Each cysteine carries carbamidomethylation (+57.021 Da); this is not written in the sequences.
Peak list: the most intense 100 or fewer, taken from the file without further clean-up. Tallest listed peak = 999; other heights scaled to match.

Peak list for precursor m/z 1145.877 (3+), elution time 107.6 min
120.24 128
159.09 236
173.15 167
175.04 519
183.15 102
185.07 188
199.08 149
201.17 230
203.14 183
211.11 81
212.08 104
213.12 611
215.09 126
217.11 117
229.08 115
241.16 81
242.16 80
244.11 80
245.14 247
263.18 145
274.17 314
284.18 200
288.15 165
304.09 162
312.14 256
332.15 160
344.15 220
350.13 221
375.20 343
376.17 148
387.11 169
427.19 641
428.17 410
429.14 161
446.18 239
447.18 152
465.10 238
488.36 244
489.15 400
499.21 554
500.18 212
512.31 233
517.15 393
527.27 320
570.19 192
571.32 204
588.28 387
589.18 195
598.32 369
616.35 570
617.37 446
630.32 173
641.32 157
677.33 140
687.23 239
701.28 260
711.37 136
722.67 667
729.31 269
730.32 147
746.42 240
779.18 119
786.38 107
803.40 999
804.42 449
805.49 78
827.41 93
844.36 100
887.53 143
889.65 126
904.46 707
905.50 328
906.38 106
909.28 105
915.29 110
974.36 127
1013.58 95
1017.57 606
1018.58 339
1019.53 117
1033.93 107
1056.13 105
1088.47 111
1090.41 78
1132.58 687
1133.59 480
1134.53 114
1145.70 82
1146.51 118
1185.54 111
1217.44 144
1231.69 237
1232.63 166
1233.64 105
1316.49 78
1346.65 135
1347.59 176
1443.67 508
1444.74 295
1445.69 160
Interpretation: ASADTAVIDEDEVVDSFDLPDVDLTGEELTVR
Reliability: confident
Modifications: none | Elemental formula: C146H231N35O60 | Calculated mass: 3434.6100 Da | Bond coverage: 21 of 31 | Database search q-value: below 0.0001 | Source protein: dUTPase (MSMEI_5183, I7G7C4) | Residues: 31-62 | Organism: Mycolicibacterium smegmatis | Neutral mass: 3434.609 Da | Stretches of unproven order: A1-S2, A3-T5, V7-I8, E10-D11, V14-L19
Marked peaks: 803.40 (y7+); 904.46 (y8+); 1132.58 (y10+); 1017.57 (y9+); 616.35 (b7+ or y11++); 499.21 (b6-H2O+); 175.04 (y1+); 1443.67 (y13+); 1133.59 (y10+ 13C); 804.42 (y7+ 13C); 617.37 (y5+); 517.15 (b6+); 375.20 (y3+); 1018.58 (y9+ 13C); 905.50 (y8+ 13C); 274.17 (y2+); 1444.74 (y13+ 13C); 729.31 (b8+); 488.36 (y4+); 746.42 (y6+); 446.18 (b5+); 1231.69 (y11+); 159.09 (b2+); 500.18 (b6-H2O+ 13C); 1232.63 (y11+ 13C); 730.32 (b8+ 13C); 1217.44 (b12+); 711.37 (b8-H2O+); 1346.65 (y12+); 1088.47 (b11+); 786.38 (y7-NH3+); 212.08 (b3-H2O+); 844.36 (b9+); 1316.49 (b13+)

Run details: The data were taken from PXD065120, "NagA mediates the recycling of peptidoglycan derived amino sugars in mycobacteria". The sample under study is from Mycolicibacterium smegmatis. Peptides were produced with trypsin as the protease. Run on Orbitrap Fusion. The fragment scans are low resolution (about ±0.5 m/z).